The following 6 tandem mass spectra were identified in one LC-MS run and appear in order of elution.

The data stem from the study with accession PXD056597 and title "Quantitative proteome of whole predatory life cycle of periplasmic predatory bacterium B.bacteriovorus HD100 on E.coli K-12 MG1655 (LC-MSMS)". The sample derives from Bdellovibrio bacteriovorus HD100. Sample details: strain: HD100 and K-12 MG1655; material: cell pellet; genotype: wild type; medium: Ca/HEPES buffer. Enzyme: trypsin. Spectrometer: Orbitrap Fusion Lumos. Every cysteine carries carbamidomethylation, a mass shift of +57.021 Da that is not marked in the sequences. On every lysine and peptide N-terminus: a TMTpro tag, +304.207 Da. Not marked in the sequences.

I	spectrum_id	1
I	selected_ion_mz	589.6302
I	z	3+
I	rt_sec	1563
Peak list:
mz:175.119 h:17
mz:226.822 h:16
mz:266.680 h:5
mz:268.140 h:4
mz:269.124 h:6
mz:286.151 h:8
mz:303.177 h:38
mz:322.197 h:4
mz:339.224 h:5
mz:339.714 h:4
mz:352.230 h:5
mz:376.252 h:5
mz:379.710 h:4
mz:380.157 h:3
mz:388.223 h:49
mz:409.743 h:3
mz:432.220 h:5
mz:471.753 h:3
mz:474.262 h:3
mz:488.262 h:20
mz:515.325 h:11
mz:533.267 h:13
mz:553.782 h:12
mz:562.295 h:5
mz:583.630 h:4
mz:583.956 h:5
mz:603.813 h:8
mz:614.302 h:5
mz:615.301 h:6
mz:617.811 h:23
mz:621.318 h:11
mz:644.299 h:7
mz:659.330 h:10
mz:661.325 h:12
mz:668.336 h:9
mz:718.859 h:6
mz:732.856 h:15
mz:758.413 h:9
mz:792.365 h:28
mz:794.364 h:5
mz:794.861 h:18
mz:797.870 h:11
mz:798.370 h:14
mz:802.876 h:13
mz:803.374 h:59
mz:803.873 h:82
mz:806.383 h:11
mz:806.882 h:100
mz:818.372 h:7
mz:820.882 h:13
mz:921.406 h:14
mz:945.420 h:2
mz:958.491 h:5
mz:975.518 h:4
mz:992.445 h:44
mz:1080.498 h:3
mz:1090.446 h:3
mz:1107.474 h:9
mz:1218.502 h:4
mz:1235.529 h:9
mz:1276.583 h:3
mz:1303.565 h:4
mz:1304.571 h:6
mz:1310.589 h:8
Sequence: ARQDAEMQTEQR (high, 99%)
Calculated mass: 1765.8702 Da; Source protein: Outer membrane protein beta-barrel domain-containing protein (Bd1542, Q6MMT1); Residues: 104-115
Explained peaks: y1 at 175.119, b2++ at 266.680, y2-NH3 at 286.151, y2 at 303.177, b3-NH3++ at 322.197, b1 at 376.252, b4-NH3++ at 379.710, b4++ at 388.223, y3 at 432.220, b6++ at 488.262, b2-NH3 at 515.325, y4 at 533.267, b7++ at 553.782, prec-H2O+++ at 583.630, prec-NH3+++ at 583.956, b8++ at 617.811, y5-NH3 at 644.299, b9-H2O++ at 659.330, y5 at 661.325, b9++ at 668.336, b10++ at 732.856, b4-NH3 at 758.413, y6 at 792.365, y7 at 921.406, b6-NH3 at 958.491, b6 at 975.518, y8 at 992.445, y9-NH3 at 1090.446, y9 at 1107.474, y10-NH3 at 1218.502, y10 at 1235.529

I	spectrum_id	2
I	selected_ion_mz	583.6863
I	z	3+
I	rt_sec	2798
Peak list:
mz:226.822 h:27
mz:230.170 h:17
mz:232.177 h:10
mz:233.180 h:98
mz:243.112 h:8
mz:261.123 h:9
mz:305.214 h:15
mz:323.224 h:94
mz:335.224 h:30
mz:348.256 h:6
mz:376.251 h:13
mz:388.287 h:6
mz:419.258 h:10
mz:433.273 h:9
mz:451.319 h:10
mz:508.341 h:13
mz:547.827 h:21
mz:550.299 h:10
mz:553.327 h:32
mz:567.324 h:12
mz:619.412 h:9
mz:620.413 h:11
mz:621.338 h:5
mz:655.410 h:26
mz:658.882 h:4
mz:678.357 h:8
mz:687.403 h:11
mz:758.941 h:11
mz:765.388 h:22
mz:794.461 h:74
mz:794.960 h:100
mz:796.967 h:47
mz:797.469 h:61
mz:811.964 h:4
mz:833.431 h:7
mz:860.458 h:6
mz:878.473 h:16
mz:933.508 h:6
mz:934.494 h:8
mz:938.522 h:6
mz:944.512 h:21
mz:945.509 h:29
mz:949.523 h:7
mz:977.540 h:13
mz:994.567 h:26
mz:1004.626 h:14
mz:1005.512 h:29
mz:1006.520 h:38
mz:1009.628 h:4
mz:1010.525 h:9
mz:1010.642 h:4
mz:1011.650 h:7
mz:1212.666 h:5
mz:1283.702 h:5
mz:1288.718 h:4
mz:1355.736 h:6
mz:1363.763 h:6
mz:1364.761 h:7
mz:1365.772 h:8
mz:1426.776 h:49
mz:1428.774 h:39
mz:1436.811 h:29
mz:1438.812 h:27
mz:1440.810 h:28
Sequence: AGNKDFGK (fairly high, 90%)
Calculated mass: 1748.0403 Da; Source protein: Ribonuclease R (vacB, Q6MQN7); Residues: 695-702
Explained peaks: intact tag at 305.214, a1 at 348.256, b1 at 376.251, b2 at 433.273, y1 at 451.319, y2 at 508.341, b5++ at 547.827, y3 at 655.410, y7++ at 687.403

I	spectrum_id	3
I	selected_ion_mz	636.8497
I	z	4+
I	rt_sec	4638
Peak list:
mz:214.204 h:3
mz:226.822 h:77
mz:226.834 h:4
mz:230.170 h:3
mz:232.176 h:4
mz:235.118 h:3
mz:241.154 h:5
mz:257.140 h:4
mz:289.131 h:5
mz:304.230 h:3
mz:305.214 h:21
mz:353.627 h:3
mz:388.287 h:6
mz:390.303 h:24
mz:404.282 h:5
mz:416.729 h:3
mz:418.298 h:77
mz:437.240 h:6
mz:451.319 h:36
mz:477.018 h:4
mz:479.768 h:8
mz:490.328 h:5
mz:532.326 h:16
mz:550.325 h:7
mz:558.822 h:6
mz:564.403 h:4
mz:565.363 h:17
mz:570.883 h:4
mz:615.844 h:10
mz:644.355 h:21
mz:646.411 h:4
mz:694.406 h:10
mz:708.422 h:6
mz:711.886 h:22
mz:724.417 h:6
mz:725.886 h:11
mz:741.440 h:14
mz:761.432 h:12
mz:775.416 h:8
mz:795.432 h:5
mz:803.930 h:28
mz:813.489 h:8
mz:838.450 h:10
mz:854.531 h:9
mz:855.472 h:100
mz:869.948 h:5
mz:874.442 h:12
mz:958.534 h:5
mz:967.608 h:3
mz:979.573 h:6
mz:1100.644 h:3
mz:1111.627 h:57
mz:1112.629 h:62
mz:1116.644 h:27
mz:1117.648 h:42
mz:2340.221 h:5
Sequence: LEVYGIHNGYVGMIENK (high, 99%)
Calculated mass: 2543.3703 Da; Source protein: ATP-dependent 6-phosphofructokinase (pfkA, Q6MI00); Residues: 39-55
Explained peaks: intact tag at 305.214, a1 at 390.303, b1 at 418.298, y1 at 451.319, b7++ at 558.822, y2 at 565.363, b8++ at 615.844, b9++ at 644.355, b3 at 646.411, y3 at 694.406, b10++ at 725.886, b11++ at 775.416, b12++ at 803.930, b6 at 979.573, b7 at 1116.644

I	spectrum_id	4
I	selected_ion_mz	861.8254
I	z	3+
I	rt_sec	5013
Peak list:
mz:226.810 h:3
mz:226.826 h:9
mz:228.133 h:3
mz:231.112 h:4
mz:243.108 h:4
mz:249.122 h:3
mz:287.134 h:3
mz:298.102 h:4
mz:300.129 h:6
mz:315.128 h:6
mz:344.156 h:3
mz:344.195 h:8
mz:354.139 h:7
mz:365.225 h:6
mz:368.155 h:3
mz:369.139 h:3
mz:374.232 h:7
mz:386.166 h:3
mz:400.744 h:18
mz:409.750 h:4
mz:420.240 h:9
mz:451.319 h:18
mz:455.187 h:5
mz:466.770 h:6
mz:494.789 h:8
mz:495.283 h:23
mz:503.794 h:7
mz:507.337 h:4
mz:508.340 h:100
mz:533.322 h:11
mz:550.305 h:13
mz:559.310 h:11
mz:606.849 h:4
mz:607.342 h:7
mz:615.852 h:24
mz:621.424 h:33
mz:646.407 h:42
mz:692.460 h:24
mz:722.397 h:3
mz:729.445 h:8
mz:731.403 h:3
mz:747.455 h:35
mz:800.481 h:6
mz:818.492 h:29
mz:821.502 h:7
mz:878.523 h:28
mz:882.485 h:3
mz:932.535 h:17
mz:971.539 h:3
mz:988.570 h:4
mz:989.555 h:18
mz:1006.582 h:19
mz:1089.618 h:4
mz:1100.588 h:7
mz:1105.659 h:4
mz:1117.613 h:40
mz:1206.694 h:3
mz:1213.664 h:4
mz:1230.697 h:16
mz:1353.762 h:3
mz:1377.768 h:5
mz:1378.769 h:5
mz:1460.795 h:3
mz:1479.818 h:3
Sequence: DLLTANGQIFTVQGEAIGK (high, 99%)
Calculated mass: 2582.4565 Da; Source protein: Malate dehydrogenase (mdh, P61973); Residues: 102-120
Explained peaks: internal-VQ at 228.133, internal-FT-H2O at 231.112, internal-ANG at 243.108, internal-FT at 249.122, internal-TAN at 287.134, internal-NGQ at 300.129, internal-QGE at 315.128, internal-TANG at 344.156, internal-QGEA at 386.166, b1 at 420.240, y1 at 451.319, y7-H2O++ at 494.789, y7-NH3++ at 495.283, y7++ at 503.794, y2 at 508.340, b2 at 533.322, y3 at 621.424, b3 at 646.407, y4 at 692.460, b4-H2O at 729.445, b4 at 747.455, b5-H2O at 800.481, b5 at 818.492, y5 at 821.502, y6 at 878.523, b6 at 932.535, b7-H2O at 971.539, y7-H2O at 988.570, b7 at 989.555, y7 at 1006.582, a8 at 1089.618, b8-NH3 at 1100.588, y8 at 1105.659, b8 at 1117.613, y9 at 1206.694, b9-NH3 at 1213.664, b9 at 1230.697, y10 at 1353.762, b10 at 1377.768, b10 iso1 at 1378.769, b11-H2O at 1460.795

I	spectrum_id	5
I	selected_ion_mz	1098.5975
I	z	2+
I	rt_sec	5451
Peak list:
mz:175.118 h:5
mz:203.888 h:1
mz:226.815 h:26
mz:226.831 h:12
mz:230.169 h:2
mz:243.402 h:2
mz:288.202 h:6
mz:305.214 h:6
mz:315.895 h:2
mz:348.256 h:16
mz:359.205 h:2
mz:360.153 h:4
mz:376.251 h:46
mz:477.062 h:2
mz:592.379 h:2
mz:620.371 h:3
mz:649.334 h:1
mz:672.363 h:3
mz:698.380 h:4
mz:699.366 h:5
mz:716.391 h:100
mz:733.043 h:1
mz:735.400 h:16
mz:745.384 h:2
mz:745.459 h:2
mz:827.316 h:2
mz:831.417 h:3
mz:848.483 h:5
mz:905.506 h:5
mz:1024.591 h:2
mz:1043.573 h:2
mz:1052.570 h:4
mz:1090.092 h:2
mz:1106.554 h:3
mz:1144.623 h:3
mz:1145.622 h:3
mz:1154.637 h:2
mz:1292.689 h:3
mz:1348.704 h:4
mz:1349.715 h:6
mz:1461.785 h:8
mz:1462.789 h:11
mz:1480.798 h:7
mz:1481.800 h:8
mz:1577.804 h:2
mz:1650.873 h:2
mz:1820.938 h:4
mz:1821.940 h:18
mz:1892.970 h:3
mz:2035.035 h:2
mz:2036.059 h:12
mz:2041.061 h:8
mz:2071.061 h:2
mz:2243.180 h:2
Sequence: APFDLGFTVIDPTTELR (high, 99%)
Calculated mass: 2195.1799 Da; Source protein: Probable periplasmic serine endoprotease DegP-like (algY, Q6MJH7); Residues: 385-401
Explained peaks: y1 at 175.118, y2 at 288.202, intact tag at 305.214, a1 at 348.256, internal-PFD at 360.153, b1 at 376.251, a3 at 592.379, b3 at 620.371, y6-H2O at 698.380, y6-NH3 at 699.366, y6 at 716.391, b4 at 735.400, y7 at 831.417, b5 at 848.483, b6 at 905.506, y9 at 1043.573, b7 at 1052.570, y10 at 1144.623, y10 iso1 at 1145.622, y12 at 1348.704, y12 iso1 at 1349.715, y13 at 1461.785, b11-H2O at 1462.789, b11 at 1480.798, b11 iso1 at 1481.800, y16 at 1820.938

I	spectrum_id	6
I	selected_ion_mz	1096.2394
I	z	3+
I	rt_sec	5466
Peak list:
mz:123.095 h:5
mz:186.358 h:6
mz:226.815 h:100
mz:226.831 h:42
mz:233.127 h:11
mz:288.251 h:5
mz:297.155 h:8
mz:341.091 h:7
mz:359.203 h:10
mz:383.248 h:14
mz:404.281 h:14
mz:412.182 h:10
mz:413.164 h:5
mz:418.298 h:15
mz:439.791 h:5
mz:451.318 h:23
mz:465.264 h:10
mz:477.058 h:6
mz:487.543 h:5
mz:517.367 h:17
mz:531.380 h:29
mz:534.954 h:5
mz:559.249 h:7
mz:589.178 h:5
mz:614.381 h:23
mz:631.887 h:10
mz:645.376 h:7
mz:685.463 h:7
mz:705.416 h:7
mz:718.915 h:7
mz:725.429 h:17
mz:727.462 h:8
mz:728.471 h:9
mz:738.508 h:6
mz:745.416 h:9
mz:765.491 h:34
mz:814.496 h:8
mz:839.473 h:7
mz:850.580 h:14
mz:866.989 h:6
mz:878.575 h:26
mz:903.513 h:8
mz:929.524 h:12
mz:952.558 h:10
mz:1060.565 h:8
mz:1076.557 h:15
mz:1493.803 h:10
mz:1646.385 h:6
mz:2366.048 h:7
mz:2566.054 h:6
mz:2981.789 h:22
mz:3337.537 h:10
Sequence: VLPAEDM[Oxidation]PYLADGTPVDMVLNPLGVPSR (fairly high, 85%); VLPAEDMPYLADGTPVDM[Oxidation]VLNPLGVPSR (very low, 5%)
Calculated mass: 3285.6950 Da; Source protein: DNA-directed RNA polymerase subunit beta (rpoB, Q6MJ09); Residues: 1120-1147
Explained peaks, assuming the first: y3 at 359.203, b1 at 404.281, b2 at 517.367, b4 at 685.463, y7 at 725.429, b5 at 814.496, y8 at 839.473, b6 at 929.524, y9 at 952.558, b7 at 1076.557, y14 at 1493.803